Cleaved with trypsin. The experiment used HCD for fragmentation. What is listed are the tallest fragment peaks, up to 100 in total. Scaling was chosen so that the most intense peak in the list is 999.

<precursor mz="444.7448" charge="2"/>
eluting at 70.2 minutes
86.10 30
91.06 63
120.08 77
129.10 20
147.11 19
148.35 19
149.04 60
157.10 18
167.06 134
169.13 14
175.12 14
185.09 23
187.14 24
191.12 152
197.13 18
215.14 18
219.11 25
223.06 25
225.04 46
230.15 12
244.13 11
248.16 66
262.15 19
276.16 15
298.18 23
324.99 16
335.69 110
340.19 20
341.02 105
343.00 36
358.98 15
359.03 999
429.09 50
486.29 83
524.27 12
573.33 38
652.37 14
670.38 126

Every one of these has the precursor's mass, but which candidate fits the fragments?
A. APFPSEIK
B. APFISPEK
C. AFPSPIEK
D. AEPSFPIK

Option C, AFPSPIEK.

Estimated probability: 99%
Ions assigned:
mz,ion
86.10,immonium L/I
120.08,immonium F
129.10,y_1-H2O
147.11,y_1
191.12,a_2
219.11,b_2
276.16,y_2
298.18,internal-SPI
335.69,y_6^2+
340.19,internal-PIE
486.29,y_4
524.27,internal-PSPIE
573.33,y_5
652.37,y_6-H2O
670.38,y_6